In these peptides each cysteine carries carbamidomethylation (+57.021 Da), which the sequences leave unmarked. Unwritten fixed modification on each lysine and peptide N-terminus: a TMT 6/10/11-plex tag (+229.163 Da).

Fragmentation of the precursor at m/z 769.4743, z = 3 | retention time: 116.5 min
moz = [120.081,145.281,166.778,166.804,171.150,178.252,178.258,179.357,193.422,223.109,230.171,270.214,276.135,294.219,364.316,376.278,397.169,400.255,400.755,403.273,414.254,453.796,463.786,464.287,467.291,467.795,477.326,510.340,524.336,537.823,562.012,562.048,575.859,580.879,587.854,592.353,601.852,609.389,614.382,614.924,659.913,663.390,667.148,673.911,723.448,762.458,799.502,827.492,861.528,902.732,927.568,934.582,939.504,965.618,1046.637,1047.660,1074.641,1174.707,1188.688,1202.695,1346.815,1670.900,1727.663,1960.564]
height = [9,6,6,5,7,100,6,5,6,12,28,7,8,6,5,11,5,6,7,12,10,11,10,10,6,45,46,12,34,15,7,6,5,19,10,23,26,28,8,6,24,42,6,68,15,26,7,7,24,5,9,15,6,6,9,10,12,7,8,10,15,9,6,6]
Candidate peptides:
  KFAELLGEVVVADTK | 0.99
Mods: only the fixed ones | Elemental formula: C98[13C]12H183N20[15N]3O29 | Calculated mass: 2305.3866 Da | Precursor error: +6.3 ppm | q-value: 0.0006 | Protein: Rubrerythrin (Dhaf_4567, B8FWS0) | Residues: 108-122 | Cleavage: one end was not made by the enzyme
Explained peaks: 120.081: imm(F); 230.171: intact tag; 294.219: b1²⁺; 376.278: y1; 403.273: b3²⁺; 467.795: b4²⁺; 477.326: y2; 524.336: b5²⁺; 580.879: b6²⁺; 592.353: y3; 609.389: b7²⁺; 663.390: y4; 673.911: b8²⁺; 723.448: b9²⁺; 762.458: y5; 861.528: y6; 934.582: b4; 1047.660: b5; 1346.815: b8

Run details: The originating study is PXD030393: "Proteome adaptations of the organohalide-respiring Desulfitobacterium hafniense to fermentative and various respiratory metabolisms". Species sampled: Desulfitobacterium hafniense DCB-2. Conditions of this sample: strain: DCB-2; material: cells; extract: OFF-Gel peptide fraction; fraction: 03. The protease here was trypsin. The mass spectrometer used was Orbitrap Fusion Lumos, with HCD as the fragmentation method.